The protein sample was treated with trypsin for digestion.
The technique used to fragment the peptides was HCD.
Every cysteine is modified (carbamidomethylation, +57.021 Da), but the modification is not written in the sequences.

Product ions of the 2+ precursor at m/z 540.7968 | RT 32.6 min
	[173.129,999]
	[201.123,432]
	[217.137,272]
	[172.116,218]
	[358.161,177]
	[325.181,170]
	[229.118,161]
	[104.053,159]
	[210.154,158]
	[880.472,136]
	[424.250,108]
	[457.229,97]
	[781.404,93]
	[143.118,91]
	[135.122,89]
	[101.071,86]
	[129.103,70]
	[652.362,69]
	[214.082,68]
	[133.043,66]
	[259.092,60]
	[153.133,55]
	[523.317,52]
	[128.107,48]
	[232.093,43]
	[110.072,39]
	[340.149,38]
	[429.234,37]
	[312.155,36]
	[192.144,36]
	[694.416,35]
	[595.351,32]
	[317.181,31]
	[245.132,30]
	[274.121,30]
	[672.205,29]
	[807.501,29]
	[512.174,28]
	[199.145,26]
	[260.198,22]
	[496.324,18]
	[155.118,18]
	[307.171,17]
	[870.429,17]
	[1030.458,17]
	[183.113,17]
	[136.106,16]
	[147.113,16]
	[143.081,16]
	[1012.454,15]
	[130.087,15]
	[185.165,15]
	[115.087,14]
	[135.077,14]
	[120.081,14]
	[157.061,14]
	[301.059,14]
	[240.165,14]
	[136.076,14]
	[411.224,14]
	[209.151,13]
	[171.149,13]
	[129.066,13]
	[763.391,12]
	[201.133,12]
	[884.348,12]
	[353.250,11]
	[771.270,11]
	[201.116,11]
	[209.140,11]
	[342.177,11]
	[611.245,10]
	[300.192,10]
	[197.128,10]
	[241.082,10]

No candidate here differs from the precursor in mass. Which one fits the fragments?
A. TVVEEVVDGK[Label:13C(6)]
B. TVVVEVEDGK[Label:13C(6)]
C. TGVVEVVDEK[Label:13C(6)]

A, peptide TVVEEVVDGK[Label:13C(6)]. Matches among the b and y ions: 11 for A, 7 for B and 2 for C.

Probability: 99%
Peak labels:
* 153.133 = y1
* 210.154 = y2
* 325.181 = y3
* 424.250 = y4
* 523.317 = y5
* 652.362 = y6
* 781.404 = y7
* 880.472 = y8
* 201.123 = b2
* 300.192 = b3
* 429.234 = b4
* 135.122 = y1-H2O
* 136.106 = y1-NH3
* 192.144 = y2-H2O
* 307.171 = y3-H2O
* 763.391 = y7-H2O
* 183.113 = b2-H2O
* 411.224 = b4-H2O
* 173.129 = a2
* 171.149 = VV-CO internal
* 199.145 = VV internal
* 229.118 = VE internal
* 241.082 = EE-H2O internal
* 259.092 = EE internal
* 340.149 = VEE-H2O internal
* 358.161 = VEE internal
* 457.229 = VVEE internal